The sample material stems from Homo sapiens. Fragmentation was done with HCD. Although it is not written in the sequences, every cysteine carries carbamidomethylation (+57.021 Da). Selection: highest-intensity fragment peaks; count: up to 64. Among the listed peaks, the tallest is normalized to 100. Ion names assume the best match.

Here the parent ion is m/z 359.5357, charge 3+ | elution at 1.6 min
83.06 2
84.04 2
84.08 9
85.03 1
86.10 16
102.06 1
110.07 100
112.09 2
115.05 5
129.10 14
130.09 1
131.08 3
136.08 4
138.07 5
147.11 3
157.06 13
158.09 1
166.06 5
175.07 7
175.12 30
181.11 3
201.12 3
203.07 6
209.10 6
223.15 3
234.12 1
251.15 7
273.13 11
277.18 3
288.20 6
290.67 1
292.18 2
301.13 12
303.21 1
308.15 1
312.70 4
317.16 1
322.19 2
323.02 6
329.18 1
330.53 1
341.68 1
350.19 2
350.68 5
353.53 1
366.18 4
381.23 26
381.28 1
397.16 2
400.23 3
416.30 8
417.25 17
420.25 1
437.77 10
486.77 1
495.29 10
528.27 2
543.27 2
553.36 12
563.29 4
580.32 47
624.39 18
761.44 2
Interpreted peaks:
- 175.12: y1 +R
- 288.20: y2 +L
- 416.30: y3 +K
- 553.36: y4 +H
- 277.18: y4^2+
- 624.39: y5 +A
- 312.70: y5^2+
- 381.23: y6^2+ +H
- 437.77: y7^2+ +L
- 292.18: y7^3+
- 495.29: y8^2+ +D
- 330.53: y8^3+
- 203.07: b2 +SD
- 158.09: y1-NH3
- 486.77: y8-NH3^2+
- 175.07: a2
- 353.53: prec-H2O^3+
- 181.11: internal HA-CO
- 209.10: internal HA
- 223.15: internal LH-CO
- 251.15: internal LH
- 322.19: internal LHA
- 366.18: internal DLH
- 84.08: Imm-K-NH3
- 86.10: Imm-L/I
- 110.07: Imm-H
- 112.09: Imm-R-NH3
Assignment: SDLHAHKLR, very strong
Modifications: none
Formula: C46H77N17O13
Theoretical neutral mass: 1075.5887 Da
Precursor mass error: -3.2 ppm
Bonds covered: 8 of 8
Protein: Hemoglobin subunit alpha (HBA1, P69905)
Protein positions: 85-93
Organism: Homo sapiens
Order not shown by the fragments: none